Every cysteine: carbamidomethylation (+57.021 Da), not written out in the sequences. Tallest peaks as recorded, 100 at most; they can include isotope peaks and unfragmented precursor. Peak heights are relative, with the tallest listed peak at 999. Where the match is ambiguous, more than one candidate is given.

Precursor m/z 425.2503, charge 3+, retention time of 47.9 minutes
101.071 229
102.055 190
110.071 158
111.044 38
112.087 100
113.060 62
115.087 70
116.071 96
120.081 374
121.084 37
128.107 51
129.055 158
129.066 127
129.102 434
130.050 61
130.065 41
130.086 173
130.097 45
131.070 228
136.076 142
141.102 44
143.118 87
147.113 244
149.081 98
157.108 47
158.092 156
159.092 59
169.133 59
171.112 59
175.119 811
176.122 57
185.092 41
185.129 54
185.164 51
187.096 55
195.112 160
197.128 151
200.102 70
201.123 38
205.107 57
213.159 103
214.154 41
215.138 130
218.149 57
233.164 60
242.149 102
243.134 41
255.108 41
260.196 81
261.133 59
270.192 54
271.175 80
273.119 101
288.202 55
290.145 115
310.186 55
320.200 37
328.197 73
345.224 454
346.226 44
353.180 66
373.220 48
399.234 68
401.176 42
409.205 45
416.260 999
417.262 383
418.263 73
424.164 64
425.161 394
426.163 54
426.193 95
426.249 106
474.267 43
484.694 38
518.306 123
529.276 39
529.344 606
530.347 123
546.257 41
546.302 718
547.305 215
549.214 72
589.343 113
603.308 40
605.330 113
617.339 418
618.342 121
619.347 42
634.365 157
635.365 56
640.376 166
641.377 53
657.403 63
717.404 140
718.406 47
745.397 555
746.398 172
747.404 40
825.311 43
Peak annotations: {"101.07": "a1", "102.06": "immonium E", "112.09": "immonium R-NH3", "120.08": "immonium F", "121.08": "immonium F 13C", "157.11": "y1-H2O", "158.09": "y1-NH3", "175.12": "y1", "176.12": "y1 13C", "200.10": "b2", "270.19": "y2-H2O", "271.18": "y2-NH3", "288.20": "y2", "399.23": "y3-NH3", "416.26": "y3", "417.26": "y3 13C", "418.26": "y3 13C2", "529.34": "y4", "530.35": "y4 13C", "546.30": "int. IFER", "547.31": "int. IFER 13C", "717.40": "a6", "718.41": "a6 13C", "745.40": "b6", "746.40": "b6 13C", "747.40": "b6 13C2"}
Proposed sequence: QAIFERLQLR
Assignment confidence: 0.90
Other contenders: QAIFRELQLR (0.10)
The peaks leave doubt about the order of one residue pair.
Chemical formula: C57H96N18O15; Calculated mass: 1272.7303 Da; Precursor error: -0.9 ppm; Bond coverage: 5 of 9; Protein's organism: Mus musculus; Neutral mass: 1272.729 Da; Stretches of unproven order: Q1-A2, I3-R6

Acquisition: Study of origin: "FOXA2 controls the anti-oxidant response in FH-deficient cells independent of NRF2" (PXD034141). The sample comes from Mus musculus. Sample conditions: strain: Fh1-/- clone 1 cell line; material: cells; genotype: Fh1 knockout; time: 48 hours culture; extract: RIME immunoprecipitation, on-bead tryptic digest. Proteolysis was carried out with trypsin. Which instrument and fragmentation? Q Exactive HF and HCD.